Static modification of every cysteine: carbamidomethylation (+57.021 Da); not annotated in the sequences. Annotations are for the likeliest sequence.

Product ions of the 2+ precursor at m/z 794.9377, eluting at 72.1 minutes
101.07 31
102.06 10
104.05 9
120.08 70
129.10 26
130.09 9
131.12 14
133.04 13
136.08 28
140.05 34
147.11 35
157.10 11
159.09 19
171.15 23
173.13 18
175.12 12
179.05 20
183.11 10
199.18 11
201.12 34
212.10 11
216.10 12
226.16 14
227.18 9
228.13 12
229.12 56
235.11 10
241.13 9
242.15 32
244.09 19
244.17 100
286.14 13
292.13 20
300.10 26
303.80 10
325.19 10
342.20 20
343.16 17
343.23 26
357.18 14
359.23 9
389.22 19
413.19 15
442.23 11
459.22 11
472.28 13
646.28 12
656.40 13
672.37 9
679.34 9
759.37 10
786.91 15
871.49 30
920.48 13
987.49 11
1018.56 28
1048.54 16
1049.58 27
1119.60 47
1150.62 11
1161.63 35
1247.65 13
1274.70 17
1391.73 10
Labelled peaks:
ion	m/z
y1	147.11
y2	244.17
y3	343.23
y4	472.28
y6	656.40
y8	871.49
y9	1018.56
y10	1119.60
b2	229.12
b3	342.20
y1-H2O	129.10
y1-NH3	130.09
y2-H2O	226.16
b9-NH3	987.49
a2	201.12
internal-SQ	216.10
internal-FS	235.11
internal-LQ	242.15
internal-DLQ	357.18
internal-QALE	442.23
imm(Q)	101.07
imm(E)	102.06
imm(F)	120.08
Match: IDLQTFSQALEVPK [0.99]
Modified residues: none; Formula: C72H117N17O23; Monoisotopic mass: 1587.8508 Da; Explained intensity: 51%; Bonds covered: 10 of 13; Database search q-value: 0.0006; Protein match: Protein PRRC1-like (LOC116297465, A0A6P8HYT2); Position in protein: 288-301; Observed mass: 1587.861 Da

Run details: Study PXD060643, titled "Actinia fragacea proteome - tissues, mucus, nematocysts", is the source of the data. The biological source of the sample is Actinia fragacea. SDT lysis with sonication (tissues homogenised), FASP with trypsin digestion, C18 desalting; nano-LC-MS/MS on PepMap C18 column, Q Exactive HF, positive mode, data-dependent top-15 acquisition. Experimental condition: extract: SDT buffer protein extract, trypsin digest. Proteins were subjected to digestion with trypsin. Setup: Q Exactive HF, HCD.